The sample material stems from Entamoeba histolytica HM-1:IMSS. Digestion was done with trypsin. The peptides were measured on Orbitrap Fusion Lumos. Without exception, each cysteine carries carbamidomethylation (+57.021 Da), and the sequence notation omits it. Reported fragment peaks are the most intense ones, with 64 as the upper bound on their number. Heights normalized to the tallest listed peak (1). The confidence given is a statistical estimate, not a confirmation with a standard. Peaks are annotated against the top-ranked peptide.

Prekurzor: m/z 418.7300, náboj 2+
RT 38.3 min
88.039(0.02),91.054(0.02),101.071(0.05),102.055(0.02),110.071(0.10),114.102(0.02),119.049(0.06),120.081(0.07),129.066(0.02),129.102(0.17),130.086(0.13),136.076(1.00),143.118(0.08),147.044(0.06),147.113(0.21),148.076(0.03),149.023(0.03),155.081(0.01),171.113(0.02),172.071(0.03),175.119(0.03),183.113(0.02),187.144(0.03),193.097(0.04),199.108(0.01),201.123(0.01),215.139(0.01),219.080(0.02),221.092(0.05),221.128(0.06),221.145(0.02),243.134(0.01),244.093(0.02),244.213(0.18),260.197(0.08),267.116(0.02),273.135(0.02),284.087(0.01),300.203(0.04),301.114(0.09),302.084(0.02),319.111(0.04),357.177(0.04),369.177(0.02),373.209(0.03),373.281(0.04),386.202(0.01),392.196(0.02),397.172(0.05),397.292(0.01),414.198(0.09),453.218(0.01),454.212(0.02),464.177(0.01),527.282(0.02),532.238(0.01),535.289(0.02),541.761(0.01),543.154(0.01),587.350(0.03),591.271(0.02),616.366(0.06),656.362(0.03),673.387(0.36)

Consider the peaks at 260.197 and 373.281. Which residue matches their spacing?
The residue mass of leucine or isoleucine (L/I) is 113.084, which matches the gap of 113.084.

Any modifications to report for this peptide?
No modifications to list.

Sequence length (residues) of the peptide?
It has 7 residues.

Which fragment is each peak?
- 136.076: imm Y
- 673.387: y6
- 147.113: y1
- 129.102: y1-H2O
- 130.086: y1-NH3
- 414.198: int(GNEL)
- 301.114: int(GNE)
- 260.197: y2
- 616.366: y5
- 221.092: b2
- 357.177: int(NEL)
- 193.097: a2
- 373.281: y3
- 172.071: int(GN)
- 656.362: y6-NH3
- 244.093: int(NE)
- 102.055: imm E
- 464.177: b4
- 243.134: int(EL)
- 215.139: int(EL-CO)

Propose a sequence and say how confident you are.
YGNELIK
Chance of being right: 98%

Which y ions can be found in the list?
y1, y2, y3, y5 and y6.

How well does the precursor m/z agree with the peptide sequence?
Theory gives m/z 418.7293; the error is then +1.8 ppm.

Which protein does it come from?
T-complex protein 1 subunit alpha (EHI_155220, C4LW75), residues 106 to 112.